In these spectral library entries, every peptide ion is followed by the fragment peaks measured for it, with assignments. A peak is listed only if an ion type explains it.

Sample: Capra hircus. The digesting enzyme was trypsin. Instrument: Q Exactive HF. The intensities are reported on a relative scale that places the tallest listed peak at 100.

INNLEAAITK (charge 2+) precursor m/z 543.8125
	86.097   100 imm. L/I
	129.102   21 y1-H2O+
	228.134   15 b2+
	84.081   12 imm. K-NH3
	147.113   9 y1+
	632.361   9 y6+
	248.160   9 y2+
	200.139   7 a2+
	211.107   6 b2-NH3+
	859.489   6 y8+
	503.318   6 y5+
	342.177   6 b3+
	973.531   5 y9+
	745.445   3 y7+
	361.244   3 y3+
	432.281   3 y4+
	325.151   2 b3-NH3+
	428.214   2 internal NLEA
	385.207   2 internal LEAA
	357.213   1 internal AAIT
	956.506   1 y9-NH3+
	614.352   1 y6-H2O+
	314.171   1 internal LEA
	842.461   1 y8-NH3+
Posterior probability: 0.99